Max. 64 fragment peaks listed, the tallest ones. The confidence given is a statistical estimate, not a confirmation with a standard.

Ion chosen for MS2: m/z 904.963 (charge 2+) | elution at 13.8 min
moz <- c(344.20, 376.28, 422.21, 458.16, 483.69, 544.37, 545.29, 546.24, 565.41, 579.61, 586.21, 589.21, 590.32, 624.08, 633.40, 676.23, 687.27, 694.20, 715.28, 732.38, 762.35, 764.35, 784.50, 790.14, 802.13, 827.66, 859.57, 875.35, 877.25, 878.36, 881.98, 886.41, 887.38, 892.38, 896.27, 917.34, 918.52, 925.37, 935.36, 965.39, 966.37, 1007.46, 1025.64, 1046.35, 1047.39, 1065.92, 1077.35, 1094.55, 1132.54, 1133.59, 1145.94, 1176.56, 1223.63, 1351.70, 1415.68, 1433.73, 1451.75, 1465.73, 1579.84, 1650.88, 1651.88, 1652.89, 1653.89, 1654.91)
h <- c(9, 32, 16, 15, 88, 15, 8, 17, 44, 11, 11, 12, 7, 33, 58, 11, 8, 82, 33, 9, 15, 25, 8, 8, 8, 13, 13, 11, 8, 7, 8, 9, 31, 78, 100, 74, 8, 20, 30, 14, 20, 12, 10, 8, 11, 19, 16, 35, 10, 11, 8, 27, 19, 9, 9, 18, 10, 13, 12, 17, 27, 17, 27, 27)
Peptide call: (tmt)-NNQESDC(cam)VSK(ac)K(tmt) (prob. 0.99)
Modifications: a TMT 6/10/11-plex tag on the N-terminus, carbamidomethylation on C7, acetylation on K10 and a TMT 6/10/11-plex tag on K11
Chemical formula: C68[13C]8H127N19[15N]2O27S
Calculated monoisotopic mass: 1807.9140 Da
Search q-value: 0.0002
Taxon: Homo sapiens
Order not fixed by the main ion series: none
Peak labels: 344.20 -> b1, 376.28 -> y1, 458.16 -> b2, 546.24 -> y2, 586.21 -> b3, 633.40 -> y3, 676.23 -> y9^2+, 687.27 -> a4, 715.28 -> b4, 732.38 -> y4, 784.50 -> b5-18, 802.13 -> b5, 892.38 -> y5, 896.27 -> precursor-18^2+, 917.34 -> b6, 918.52 -> b6 iso1, 1007.46 -> y6, 1077.35 -> b7, 1094.55 -> y7, 1176.56 -> b8, 1223.63 -> y8, 1351.70 -> y9, 1415.68 -> b10-18, 1433.73 -> b10, 1465.73 -> y10

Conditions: The sample comes from Homo sapiens. The sample: material: cells; health: high grade serous ovarian cancer; extract: acetyl-lysine peptide enrichment (acetylome); multiplexed conditions: cell line pairs (platinum-sensitive and resistant), carboplatin 8 h, 24 h or vehicle, plus bridge channel. Proteolysis was carried out with trypsin. The mass spectrometer used was Orbitrap Fusion, with CID as the fragmentation method. Fragment tolerance: 0.5 m/z.